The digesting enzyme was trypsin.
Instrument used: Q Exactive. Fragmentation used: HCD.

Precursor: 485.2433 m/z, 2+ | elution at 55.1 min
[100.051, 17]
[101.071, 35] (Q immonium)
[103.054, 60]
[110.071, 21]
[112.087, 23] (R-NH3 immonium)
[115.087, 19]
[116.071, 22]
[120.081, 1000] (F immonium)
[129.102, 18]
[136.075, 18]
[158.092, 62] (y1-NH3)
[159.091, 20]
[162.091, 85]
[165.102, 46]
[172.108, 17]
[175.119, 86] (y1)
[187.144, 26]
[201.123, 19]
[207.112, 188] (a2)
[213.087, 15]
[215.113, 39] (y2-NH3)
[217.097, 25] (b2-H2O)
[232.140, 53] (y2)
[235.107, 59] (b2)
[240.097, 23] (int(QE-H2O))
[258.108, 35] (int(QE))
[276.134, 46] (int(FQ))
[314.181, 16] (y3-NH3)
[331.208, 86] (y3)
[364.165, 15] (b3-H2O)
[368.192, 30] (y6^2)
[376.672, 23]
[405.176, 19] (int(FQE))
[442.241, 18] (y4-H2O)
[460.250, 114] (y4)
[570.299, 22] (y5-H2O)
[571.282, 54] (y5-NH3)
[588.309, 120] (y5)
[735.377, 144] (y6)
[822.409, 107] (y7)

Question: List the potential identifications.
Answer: FSFQEVGR
ID confidence: 99%

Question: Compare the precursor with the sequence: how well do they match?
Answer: m/z (calc) = 485.2431; error = +0.5 ppm.

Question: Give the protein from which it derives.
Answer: BMA-PAT-4 (bma-pat-4, A0A0H5S8R0), residues 357 to 364.

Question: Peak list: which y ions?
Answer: y1, y2, y3, y4, y5, y6 and y7.

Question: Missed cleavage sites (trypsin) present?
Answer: Missed sites: 0.